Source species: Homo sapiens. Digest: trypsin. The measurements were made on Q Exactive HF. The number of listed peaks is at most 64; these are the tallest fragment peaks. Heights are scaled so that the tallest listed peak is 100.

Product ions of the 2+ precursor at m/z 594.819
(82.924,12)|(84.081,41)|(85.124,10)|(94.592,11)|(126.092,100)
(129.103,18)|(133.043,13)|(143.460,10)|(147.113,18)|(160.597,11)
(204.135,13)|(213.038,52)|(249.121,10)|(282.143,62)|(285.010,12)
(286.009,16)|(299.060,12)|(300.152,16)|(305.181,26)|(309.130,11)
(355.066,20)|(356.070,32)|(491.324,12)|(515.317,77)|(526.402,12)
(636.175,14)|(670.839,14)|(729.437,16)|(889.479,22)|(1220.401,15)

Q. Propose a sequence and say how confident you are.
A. EK[Acetyl]C[Carbamidomethyl]TLPLTGK, probability 99%

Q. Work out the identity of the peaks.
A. y1 at 147.113, y2 at 204.135, y3 at 305.181, y5 at 515.317, y8 at 889.479, b2 at 300.152, y1-H2O at 129.103, b2-H2O at 282.143, imm K-NH3 at 84.081, imm K(ac)-NH3 at 126.092, imm C(cam) at 133.043

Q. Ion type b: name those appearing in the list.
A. b2.

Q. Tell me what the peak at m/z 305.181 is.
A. m/z 305.181 is identified as y3, representing the last 3 residues (TGK), charge 1+.